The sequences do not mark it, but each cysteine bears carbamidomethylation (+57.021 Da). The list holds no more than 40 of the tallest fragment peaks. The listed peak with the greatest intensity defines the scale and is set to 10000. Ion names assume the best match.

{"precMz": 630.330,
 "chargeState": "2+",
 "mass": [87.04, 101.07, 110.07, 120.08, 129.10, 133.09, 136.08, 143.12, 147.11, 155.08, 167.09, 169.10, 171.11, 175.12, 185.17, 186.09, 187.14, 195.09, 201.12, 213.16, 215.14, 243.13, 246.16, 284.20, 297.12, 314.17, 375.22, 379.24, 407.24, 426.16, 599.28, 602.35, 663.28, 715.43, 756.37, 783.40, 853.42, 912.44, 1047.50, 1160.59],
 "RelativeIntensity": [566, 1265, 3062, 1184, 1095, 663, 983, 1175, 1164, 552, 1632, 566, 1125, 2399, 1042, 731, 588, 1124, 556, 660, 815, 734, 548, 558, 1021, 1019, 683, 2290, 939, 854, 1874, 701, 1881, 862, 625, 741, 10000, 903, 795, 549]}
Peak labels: 110.07 imm. H; 120.08 imm. F; 136.08 imm. Y; 143.12 internal LG-CO; 167.09 internal GH-CO; 171.11 internal LG; 175.12 y(1); 185.17 a(2); 195.09 internal GH; 213.16 b(2); 379.24 a(4); 407.24 b(4); 756.37 y(6); 853.42 y(7); 1047.50 y(9); 1160.59 y(10)
ID: VLGHPYGFVDR, secure

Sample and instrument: Enzymatic digestion was performed using trypsin. MS used: Q Exactive. Charge deconvolution was applied to those fragments whose charge was readable.